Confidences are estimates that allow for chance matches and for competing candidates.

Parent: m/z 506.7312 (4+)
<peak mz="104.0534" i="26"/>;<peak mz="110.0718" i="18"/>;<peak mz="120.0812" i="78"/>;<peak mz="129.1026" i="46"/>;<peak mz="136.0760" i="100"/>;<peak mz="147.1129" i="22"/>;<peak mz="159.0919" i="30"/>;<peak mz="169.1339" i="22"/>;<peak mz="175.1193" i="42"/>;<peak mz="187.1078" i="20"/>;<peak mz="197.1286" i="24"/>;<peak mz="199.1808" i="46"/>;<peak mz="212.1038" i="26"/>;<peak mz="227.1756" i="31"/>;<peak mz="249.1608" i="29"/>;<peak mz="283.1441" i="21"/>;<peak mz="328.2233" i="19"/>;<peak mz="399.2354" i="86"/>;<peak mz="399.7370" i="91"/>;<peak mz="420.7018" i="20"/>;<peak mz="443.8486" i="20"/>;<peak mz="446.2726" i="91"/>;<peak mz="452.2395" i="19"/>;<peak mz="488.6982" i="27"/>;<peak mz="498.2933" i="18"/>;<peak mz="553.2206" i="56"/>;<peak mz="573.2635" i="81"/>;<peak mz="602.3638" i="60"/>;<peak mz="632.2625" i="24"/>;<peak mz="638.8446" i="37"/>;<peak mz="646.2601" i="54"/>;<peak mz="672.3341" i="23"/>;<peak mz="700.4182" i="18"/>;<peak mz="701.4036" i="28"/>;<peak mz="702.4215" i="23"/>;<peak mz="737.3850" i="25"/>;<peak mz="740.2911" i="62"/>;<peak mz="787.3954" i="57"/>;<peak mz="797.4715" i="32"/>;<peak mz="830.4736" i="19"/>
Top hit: TC(+57.02)RGDRDDEWMGVSLAR
Certainty: probable
Modified residues: carbamidomethylation on C2 | Calculated mass: 2022.9000 Da | Precursor mass error: -2.1 ppm | Share of listed intensity explained: 29% | Source protein: Integrin alpha-9 (Itga9, B8JK39) | Protein positions: 116-132 | Taxon: Mus musculus | Measured neutral mass: 2022.896 Da
Peak assignments:
<peak mz="104.0534" i="26"/> Imm-M;<peak mz="110.0718" i="18"/> ?;<peak mz="120.0812" i="78"/> ?;<peak mz="129.1026" i="46"/> ?;<peak mz="136.0760" i="100"/> ?;<peak mz="147.1129" i="22"/> ?;<peak mz="159.0919" i="30"/> Imm-W;<peak mz="169.1339" i="22"/> ?;<peak mz="175.1193" i="42"/> y1;<peak mz="187.1078" i="20"/> ?;<peak mz="197.1286" i="24"/> ?;<peak mz="199.1808" i="46"/> ?;<peak mz="212.1038" i="26"/> ?;<peak mz="227.1756" i="31"/> ?;<peak mz="249.1608" i="29"/> ?;<peak mz="283.1441" i="21"/> ?;<peak mz="328.2233" i="19"/> ?;<peak mz="399.2354" i="86"/> ?;<peak mz="399.7370" i="91"/> ?;<peak mz="420.7018" i="20"/> ?;<peak mz="443.8486" i="20"/> ?;<peak mz="446.2726" i="91"/> y4;<peak mz="452.2395" i="19"/> ?;<peak mz="488.6982" i="27"/> b8++;<peak mz="498.2933" i="18"/> ?;<peak mz="553.2206" i="56"/> b9++;<peak mz="573.2635" i="81"/> ?;<peak mz="602.3638" i="60"/> y6;<peak mz="632.2625" i="24"/> ?;<peak mz="638.8446" i="37"/> ?;<peak mz="646.2601" i="54"/> b10++;<peak mz="672.3341" i="23"/> ?;<peak mz="700.4182" i="18"/> ?;<peak mz="701.4036" i="28"/> ?;<peak mz="702.4215" i="23"/> ?;<peak mz="737.3850" i="25"/> ?;<peak mz="740.2911" i="62"/> b12++;<peak mz="787.3954" i="57"/> ?;<peak mz="797.4715" i="32"/> ?;<peak mz="830.4736" i="19"/> ?

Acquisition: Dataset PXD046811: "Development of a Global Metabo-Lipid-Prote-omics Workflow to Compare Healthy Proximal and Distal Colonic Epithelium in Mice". The sample was taken from Mus musculus. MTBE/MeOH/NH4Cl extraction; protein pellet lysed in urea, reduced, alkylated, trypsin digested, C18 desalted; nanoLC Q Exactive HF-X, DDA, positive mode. Sample details: genotype: wild type; health: healthy. The peptides come from proteins digested with trypsin. Peptides were fragmented with HCD and the spectra were recorded on Q Exactive HF-X.